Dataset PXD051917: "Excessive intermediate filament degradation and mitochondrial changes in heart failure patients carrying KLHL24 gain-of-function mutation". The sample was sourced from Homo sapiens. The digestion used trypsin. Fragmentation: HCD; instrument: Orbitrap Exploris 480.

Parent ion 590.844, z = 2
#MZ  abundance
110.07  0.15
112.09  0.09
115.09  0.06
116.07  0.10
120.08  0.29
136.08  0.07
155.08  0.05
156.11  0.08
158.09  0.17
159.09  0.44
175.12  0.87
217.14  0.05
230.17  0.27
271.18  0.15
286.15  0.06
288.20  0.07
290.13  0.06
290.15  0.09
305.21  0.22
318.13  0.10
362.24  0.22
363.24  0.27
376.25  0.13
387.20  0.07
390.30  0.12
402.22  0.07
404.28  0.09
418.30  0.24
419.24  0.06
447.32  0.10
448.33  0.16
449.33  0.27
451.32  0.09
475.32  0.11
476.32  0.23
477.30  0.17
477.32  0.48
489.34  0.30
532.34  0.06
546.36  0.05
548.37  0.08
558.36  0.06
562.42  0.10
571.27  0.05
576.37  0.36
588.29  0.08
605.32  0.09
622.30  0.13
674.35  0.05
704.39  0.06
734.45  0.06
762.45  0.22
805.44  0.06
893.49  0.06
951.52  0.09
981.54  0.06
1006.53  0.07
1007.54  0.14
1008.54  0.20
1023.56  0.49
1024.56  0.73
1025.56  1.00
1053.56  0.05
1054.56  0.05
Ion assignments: y_1 +R = 175.12, y_2 +L = 288.20, y_3 +M = 419.24, y_4 +W = 605.32, y_5 +V = 704.39, y_6 +T = 805.44, b_1 +(tmtpro)-A = 376.25, b_2 +T = 477.30, b_3 +V = 576.37, b_4 +W = 762.45, b_5 +M = 893.49, y_1-NH3 = 158.09, y_2-NH3 = 271.18, y_3-NH3 = 402.22, y_4-NH3 = 588.29, b_3-H2O = 558.36, a_3 = 548.37, a_4 = 734.45, internal-TVW = 387.20, imm(R-NH3) = 112.09, imm(W) = 159.09, intact tag = 305.21
Peptide: (tmtpro)-ATVWMLR
ID confidence: high, 99%
Alternative assignments: none
Mods: a TMTpro tag on the N-terminus; Monoisotopic mass: 1179.6759 Da; Intensity explained: 33%; Backbone bonds with an ion: 6 of 6; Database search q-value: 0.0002; Protein: Chondroitin sulfate proteoglycan 4 (CSPG4, Q6UVK1); Organism: Homo sapiens; Neutral mass: 1179.673 Da; Stretches of unproven order: none